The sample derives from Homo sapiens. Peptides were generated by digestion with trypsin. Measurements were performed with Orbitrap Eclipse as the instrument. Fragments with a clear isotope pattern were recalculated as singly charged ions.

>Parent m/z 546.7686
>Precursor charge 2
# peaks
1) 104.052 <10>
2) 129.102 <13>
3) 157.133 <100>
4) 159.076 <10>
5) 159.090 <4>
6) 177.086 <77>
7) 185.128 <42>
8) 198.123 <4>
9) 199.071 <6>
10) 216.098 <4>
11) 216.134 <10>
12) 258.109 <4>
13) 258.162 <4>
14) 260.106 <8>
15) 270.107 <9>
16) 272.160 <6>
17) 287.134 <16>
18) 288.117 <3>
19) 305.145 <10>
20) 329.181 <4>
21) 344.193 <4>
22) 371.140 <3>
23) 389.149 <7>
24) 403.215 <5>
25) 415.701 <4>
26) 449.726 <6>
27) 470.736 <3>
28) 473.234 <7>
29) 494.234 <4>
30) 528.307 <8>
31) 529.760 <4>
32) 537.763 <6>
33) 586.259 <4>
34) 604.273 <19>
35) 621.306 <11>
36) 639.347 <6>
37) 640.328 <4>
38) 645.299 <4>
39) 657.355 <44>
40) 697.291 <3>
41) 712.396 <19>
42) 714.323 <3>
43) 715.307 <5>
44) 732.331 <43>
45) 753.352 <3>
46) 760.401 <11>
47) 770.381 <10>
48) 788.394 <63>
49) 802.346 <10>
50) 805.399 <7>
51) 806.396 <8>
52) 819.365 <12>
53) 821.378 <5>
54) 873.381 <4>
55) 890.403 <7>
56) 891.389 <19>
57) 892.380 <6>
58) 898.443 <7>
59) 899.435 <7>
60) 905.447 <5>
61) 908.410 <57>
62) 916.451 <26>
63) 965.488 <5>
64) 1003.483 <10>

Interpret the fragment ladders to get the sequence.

Given a precursor m/z of 546.7686 and a charge of 2+, the neutral mass equals 1091.523 Da.

y ladder, read from the C-terminal end, beginning with water plus a proton (19.018):
y2 177.086: +158.068 = a gap (could be A + S, or G + T, in either order)
y3 305.145: +128.059 = Q
y 821.378: +516.233 = unidentified residues
y 908.410: +87.032 = S
Interval from the last y ion to the full peptide (MH+): 184.12 = a gap (could be A + L/I, in either order)

b series from the N-terminal end, starting value H+ (1.007):
b2 185.128: +184.121 = a gap (could be A + L/I, in either order)
b3 272.160: +87.032 = S
b5 528.307: +256.147 = a gap (could be K + Q, in either order)
b6 657.355: +129.048 = E
b7 788.394: +131.039 = M
b8 916.451: +128.057 = Q
b9 1003.483: +87.032 = S
End of the b ladder to MH+ - H2O: 71.04 = A

Together the steps give [184.121 Da]S[256.147 Da]EMQSA, with each open stretch written as its mass.

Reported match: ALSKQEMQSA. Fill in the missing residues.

184.121 Da is AL, whose residues add up to 184.121.
256.147 Da is KQ, whose residues add up to 256.154.
The peptide's calculated mass is 1091.528 Da.

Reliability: almost certain
Peak identities:
ion	m/z
immonium M	104.052
a2	157.133
y2-H2O	159.076
y2	177.086
b2	185.128
int SK-H2O	198.123
int QS	216.098
int SK	216.134
int QE	258.109
int MQ	260.106
b3	272.160
y3-H2O	287.134
y3-NH3	288.117
y3	305.145
b6(2+)	329.181
int SKQ	344.193
int QEM-H2O	371.140
int QEM	389.149
b8-H2O(2+)	449.726
int SKQE	473.234
b5	528.307
p-H2O(2+)	537.763
b6-H2O	639.347
b6-NH3	640.328
b6	657.355
a7	760.401
b7-H2O	770.381
b7	788.394
y7	821.378
y8-H2O	890.403
y8-NH3	891.389
b8-H2O	898.443
y8	908.410
b8	916.451
b9	1003.483